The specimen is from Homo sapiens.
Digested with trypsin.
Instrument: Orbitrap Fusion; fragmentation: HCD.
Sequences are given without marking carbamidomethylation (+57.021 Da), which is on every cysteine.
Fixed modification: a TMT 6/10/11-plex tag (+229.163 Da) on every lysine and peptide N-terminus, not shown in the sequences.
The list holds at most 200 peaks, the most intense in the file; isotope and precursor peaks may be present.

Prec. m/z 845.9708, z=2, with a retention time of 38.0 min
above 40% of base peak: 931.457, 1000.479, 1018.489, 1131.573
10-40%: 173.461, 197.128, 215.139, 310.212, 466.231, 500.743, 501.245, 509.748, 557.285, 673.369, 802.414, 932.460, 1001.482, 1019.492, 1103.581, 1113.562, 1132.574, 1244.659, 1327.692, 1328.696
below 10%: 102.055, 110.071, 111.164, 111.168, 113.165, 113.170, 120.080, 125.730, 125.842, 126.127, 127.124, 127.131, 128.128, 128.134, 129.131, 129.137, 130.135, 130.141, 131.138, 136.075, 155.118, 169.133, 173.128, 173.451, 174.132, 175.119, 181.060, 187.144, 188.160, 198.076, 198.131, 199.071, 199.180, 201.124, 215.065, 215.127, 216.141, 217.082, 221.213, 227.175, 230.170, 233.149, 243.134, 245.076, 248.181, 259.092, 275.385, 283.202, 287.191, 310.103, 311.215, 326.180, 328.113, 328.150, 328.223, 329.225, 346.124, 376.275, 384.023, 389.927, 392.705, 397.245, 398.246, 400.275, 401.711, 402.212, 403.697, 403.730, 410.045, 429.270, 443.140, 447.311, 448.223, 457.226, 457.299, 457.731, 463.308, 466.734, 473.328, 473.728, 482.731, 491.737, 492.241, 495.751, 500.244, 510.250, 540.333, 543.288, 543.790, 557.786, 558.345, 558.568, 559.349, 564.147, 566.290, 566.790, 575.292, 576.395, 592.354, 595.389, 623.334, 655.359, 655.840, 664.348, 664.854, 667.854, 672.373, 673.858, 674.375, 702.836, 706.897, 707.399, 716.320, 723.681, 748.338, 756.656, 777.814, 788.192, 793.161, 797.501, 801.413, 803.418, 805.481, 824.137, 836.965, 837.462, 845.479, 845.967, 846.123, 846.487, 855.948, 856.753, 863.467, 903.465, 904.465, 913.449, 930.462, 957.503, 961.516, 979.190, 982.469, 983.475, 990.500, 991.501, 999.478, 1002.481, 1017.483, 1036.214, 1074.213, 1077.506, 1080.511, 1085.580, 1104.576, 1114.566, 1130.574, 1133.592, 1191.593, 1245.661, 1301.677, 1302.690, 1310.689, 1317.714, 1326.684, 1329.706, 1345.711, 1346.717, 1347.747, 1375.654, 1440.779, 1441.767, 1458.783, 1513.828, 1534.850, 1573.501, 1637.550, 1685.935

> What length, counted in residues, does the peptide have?
Residue count: 14.

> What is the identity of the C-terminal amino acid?
T = threonine.

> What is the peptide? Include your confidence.
GLGTDEESILTLLT, 99%

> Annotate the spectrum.
102.055 y1-H2O; 126.127 tag reporter; 127.124 tag reporter; 127.131 tag reporter; 128.128 tag reporter; 128.134 tag reporter; 129.131 tag reporter; 129.137 tag reporter; 130.135 tag reporter; 130.141 tag reporter; 131.138 tag reporter; 173.128 int(SI-CO); 199.071 int(TD-H2O); 199.180 int(IL-CO); 201.124 int(SI); 215.139 y2-H2O; 216.141 y2-H2O+i; 217.082 int(TD); 227.175 int(IL); 230.170 cleaved tag; 233.149 y2; 245.076 int(DE); 259.092 int(EE); 287.191 b1; 328.113 int(TDE-H2O); 328.223 y3-H2O; 329.225 y3-H2O+i; 346.124 int(TDE); 400.275 b2; 429.270 y4-H2O; 457.299 b3; 540.333 b4-H2O; 558.345 b4; 559.349 b4+i; 655.359 b5-H2O; 673.369 b5; 674.375 b5+i; 802.414 b6; 803.418 b6+i; 836.965 precursor-H2O²⁺; 837.462 precursor-NH3²⁺; 845.967 precursor²⁺; 903.465 a7; 904.465 a7+i; 913.449 b7-H2O; 931.457 b7; 932.460 b7+i; 990.500 a8; 991.501 a8+i; 1000.479 b8-H2O; 1001.482 b8-H2O+i; 1002.481 b8-H2O+2i; 1018.489 b8; 1019.492 b8+i; 1103.581 a9; 1104.576 a9+i; 1113.562 b9-H2O; 1114.566 b9-H2O+i; 1131.573 b9; 1132.574 b9+i; 1133.592 y10; 1244.659 b10; 1245.661 b10+i; 1317.714 a11; 1327.692 b11-H2O; 1328.696 b11-H2O+i; 1329.706 b11-H2O+2i; 1345.711 b11; 1346.717 b11+i; 1440.779 b12-H2O; 1458.783 b12

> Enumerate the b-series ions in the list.
b1, b2, b3, b4, b5, b6, b7, b8, b9, b10, b11 and b12.

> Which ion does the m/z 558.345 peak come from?
Peak at m/z 558.345, assigned b4: the first 4 residues (GLGT), charge 1+.